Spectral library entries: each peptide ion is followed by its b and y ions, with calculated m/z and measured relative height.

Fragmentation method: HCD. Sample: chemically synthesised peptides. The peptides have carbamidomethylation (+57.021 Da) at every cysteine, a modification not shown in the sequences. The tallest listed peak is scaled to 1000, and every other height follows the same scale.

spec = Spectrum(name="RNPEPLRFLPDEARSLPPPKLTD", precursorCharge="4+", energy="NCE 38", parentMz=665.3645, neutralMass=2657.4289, ms2={134.045: (100, "y1"), 235.092: (180, "y2"), 249.127: (30, "b4^2+"), 271.151: (40, "b2"), 348.177: (20, "y3"), 432.246: (50, "b7^2+"), 497.247: (130, "b4"), 505.780: (20, "b8^2+"), 562.322: (70, "b9^2+"), 564.637: (60, "b14^3+"), 593.648: (210, "b15^3+"), 631.343: (1000, "b16^3+"), 663.694: (100, "b17^3+"), 668.362: (240, "b11^2+"), 670.377: (50, "y6"), 696.045: (130, "b18^3+"), 707.383: (20, "b6"), 728.396: (60, "b19^3+"), 732.883: (90, "b12^2+"), 767.430: (20, "y7"), 768.402: (30, "b13^2+"), 771.094: (380, "b20^3+"), 846.452: (20, "b14^2+")})

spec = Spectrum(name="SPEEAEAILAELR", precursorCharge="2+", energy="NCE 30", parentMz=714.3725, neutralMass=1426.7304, ms2={175.119: (120, "y1"), 185.092: (510, "b2"), 288.203: (330, "y2"), 314.135: (550, "b3"), 417.246: (150, "y3"), 443.177: (510, "b4"), 488.283: (420, "y4"), 514.214: (320, "b5"), 601.367: (730, "y5"), 622.330: (20, "y11^2+"), 643.257: (200, "b6"), 670.856: (450, "y12^2+"), 714.294: (30, "b7"), 714.451: (500, "y6"), 785.488: (840, "y7"), 827.378: (110, "b8"), 914.531: (960, "y8"), 940.462: (40, "b9"), 985.568: (1000, "y9"), 1114.610: (660, "y10"), 1243.653: (410, "y11")})

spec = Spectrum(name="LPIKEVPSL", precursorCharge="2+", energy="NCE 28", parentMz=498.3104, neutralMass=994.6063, ms2={132.102: (210, "y1"), 211.144: (120, "b2"), 219.134: (60, "y2"), 316.187: (380, "y3"), 324.228: (20, "b3"), 389.247: (80, "b7^2+"), 415.255: (30, "y4"), 432.763: (240, "b8^2+"), 441.768: (1000, "y8^2+"), 452.323: (20, "b4"), 581.366: (50, "b5"), 672.393: (100, "y6"), 680.434: (350, "b6"), 777.487: (20, "b7"), 785.477: (180, "y7"), 864.519: (170, "b8"), 882.529: (230, "y8")})

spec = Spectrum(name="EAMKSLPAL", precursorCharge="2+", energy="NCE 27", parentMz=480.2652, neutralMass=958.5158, ms2={132.102: (1000, "y1"), 201.087: (132, "b2"), 203.139: (206, "y2"), 300.192: (897, "y3"), 332.127: (15, "b3"), 379.199: (74, "b7^2+"), 413.276: (15, "y4"), 414.718: (15, "b8^2+"), 547.254: (29, "b5"), 628.403: (118, "y6"), 660.339: (294, "b6"), 757.391: (29, "b7"), 759.443: (250, "y7"), 828.428: (309, "b8"), 830.480: (44, "y8")})

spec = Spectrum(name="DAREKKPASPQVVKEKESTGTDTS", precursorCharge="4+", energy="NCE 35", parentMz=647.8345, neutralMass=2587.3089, ms2={106.050: (630, "y1"), 187.071: (150, "b2"), 207.098: (640, "y2"), 343.172: (70, "b3"), 364.706: (570, "b6^2+"), 403.551: (120, "b11^3+"), 413.233: (110, "b7^2+"), 436.574: (60, "b12^3+"), 448.751: (140, "b8^2+"), 472.215: (140, "b4"), 492.267: (400, "b9^2+"), 540.793: (50, "b10^2+"), 555.309: (40, "b15^3+"), 600.310: (320, "b5"), 604.823: (500, "b11^2+"), 641.022: (70, "b17^3+"), 654.357: (720, "b12^2+"), 670.032: (70, "b18^3+"), 703.715: (140, "b19^3+"), 703.891: (320, "b13^2+"), 722.722: (180, "b20^3+"), 728.405: (550, "b6"), 756.405: (440, "b21^3+"), 794.747: (1000, "b22^3+"), 828.429: (240, "b23^3+"), 896.495: (150, "b8"), 930.963: (80, "y18^2+"), 983.527: (120, "b9")})

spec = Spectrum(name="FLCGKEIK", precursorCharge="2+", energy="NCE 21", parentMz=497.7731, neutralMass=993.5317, ms2={147.113: (150, "y1"), 260.197: (460, "y2"), 261.160: (290, "b2"), 367.697: (320, "y6^2+"), 421.190: (100, "b3"), 424.239: (150, "y7^2+"), 574.356: (220, "y5"), 606.307: (50, "b5"), 734.387: (1000, "y6"), 735.349: (580, "b6"), 847.471: (80, "y7"), 848.433: (220, "b7")})

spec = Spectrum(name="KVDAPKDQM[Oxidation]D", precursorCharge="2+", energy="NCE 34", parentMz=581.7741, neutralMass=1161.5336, ms2={134.045: (116, "y1"), 228.171: (256, "b2"), 281.080: (326, "y2"), 343.198: (326, "b3"), 377.708: (47, "b7^2+"), 409.139: (93, "y3"), 414.235: (302, "b4"), 511.287: (47, "b5"), 515.255: (70, "b9^2+"), 524.166: (70, "y4"), 639.382: (70, "b6"), 652.261: (93, "y5"), 749.313: (1000, "y6"), 754.409: (140, "b7"), 820.351: (396, "y7"), 882.468: (93, "b8"), 935.378: (721, "y8"), 1034.446: (349, "y9")})

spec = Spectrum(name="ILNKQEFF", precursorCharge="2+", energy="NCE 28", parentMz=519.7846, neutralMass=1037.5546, ms2={166.086: (460, "y1"), 227.175: (380, "b2"), 313.155: (200, "y2"), 363.711: (40, "b6^2+"), 463.243: (60, "y7^2+"), 570.256: (60, "y4"), 597.372: (50, "b5"), 698.351: (150, "y5"), 726.414: (450, "b6"), 812.394: (1000, "y6"), 873.483: (240, "b7"), 925.478: (420, "y7")})

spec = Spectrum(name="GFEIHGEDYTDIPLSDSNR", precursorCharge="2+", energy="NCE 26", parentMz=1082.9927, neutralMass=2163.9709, ms2={376.194: (250, "y3"), 584.283: (375, "b5"), 770.347: (125, "b7"), 788.390: (1000, "y7"), 859.884: (625, "y15^2+"), 885.374: (250, "b8"), 901.474: (375, "y8"), 916.427: (375, "y16^2+"), 1264.512: (250, "b11"), 1280.612: (125, "y11"), 1377.596: (500, "b12"), 1581.703: (250, "y14")})

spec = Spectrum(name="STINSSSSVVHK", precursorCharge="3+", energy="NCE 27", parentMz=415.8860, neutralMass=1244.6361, ms2={147.113: (240, "y1"), 189.087: (830, "b2"), 192.124: (30, "y3^2+"), 241.658: (40, "y4^2+"), 284.172: (590, "y2"), 285.174: (170, "y5^2+"), 302.171: (50, "b3"), 328.690: (140, "y6^2+"), 372.206: (80, "y7^2+"), 383.240: (560, "y3"), 415.722: (380, "y8^2+"), 416.214: (280, "b4"), 472.743: (1000, "y9^2+"), 482.309: (390, "y4"), 503.246: (100, "b5"), 529.285: (910, "y10^2+"), 569.341: (620, "y5"), 579.809: (110, "y11^2+"), 656.373: (930, "y6"), 743.405: (680, "y7"), 830.437: (980, "y8"), 944.480: (640, "y9")})

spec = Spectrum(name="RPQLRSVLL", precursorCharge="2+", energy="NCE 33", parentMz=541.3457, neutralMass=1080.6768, ms2={132.102: (150, "y1"), 245.186: (280, "y2"), 254.161: (70, "b2"), 326.206: (210, "b5^2+"), 369.722: (180, "b6^2+"), 419.256: (130, "b7^2+"), 463.295: (160, "y8^2+"), 475.798: (430, "b8^2+"), 495.304: (60, "b4"), 700.472: (40, "y6"), 828.530: (130, "y7"), 925.583: (1000, "y8")})